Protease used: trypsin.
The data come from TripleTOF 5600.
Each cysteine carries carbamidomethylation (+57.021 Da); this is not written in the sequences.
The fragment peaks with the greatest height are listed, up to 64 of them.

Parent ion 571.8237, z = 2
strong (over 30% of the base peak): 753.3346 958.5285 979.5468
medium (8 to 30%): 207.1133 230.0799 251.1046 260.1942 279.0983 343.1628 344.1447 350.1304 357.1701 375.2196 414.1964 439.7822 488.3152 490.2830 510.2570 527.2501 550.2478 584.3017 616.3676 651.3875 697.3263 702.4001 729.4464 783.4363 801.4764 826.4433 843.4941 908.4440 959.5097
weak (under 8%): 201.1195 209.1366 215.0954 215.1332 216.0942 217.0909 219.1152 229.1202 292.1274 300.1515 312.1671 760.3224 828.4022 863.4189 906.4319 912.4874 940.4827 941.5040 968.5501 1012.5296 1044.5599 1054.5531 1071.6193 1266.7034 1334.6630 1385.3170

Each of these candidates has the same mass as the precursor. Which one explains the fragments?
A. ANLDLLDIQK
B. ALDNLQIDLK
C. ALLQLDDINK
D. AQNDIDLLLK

B = ALDNLQIDLK.

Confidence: 99%
Annotation:
958.5285 y8
616.3676 y5
843.4941 y7
260.1942 y2
343.1628 int(LDN)
729.4464 y6
488.3152 y4
510.2570 b5-NH3
414.1964 b4
375.2196 y3
941.5040 y8-NH3
300.1515 b3
1071.6193 y9